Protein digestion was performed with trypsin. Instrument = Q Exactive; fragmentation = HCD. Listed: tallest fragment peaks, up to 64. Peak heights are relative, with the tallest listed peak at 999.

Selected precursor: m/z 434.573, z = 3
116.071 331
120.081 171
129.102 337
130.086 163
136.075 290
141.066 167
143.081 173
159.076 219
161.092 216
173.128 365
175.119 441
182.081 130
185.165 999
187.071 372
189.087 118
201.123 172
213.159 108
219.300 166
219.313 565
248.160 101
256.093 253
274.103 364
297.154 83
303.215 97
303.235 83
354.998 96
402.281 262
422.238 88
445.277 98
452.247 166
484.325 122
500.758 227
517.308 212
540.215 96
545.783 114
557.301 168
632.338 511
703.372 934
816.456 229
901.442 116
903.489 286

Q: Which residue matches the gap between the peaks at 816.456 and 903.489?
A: That is a gap of 87.033, so it matches serine (S) (residue mass 87.032).

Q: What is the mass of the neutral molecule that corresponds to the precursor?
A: With 1.00728 as the proton mass, (m/z − 1.00728) × 3 = 1300.697 Da.

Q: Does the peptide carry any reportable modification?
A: No, there is none to report.

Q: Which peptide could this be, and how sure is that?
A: VIGESLADDVKR
Est. probability: 99%

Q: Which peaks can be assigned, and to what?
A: 185.165 is a2 | 703.372 is y6 | 632.338 is y5 | 175.119 is y1 | 187.071 is internal-GE | 173.128 is internal-SL-28 | 274.103 is internal-GES | 903.489 is y8 | 402.281 is y3 | 256.093 is internal-GES-18 | 816.456 is y7 | 159.076 is internal-GE-28 | 517.308 is y4 | 201.123 is internal-SL | 452.247 is y8^2+ | 213.159 is b2 | 303.215 is y2

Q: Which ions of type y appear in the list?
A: y1, y2, y3, y4, y5, y6, y7 and y8.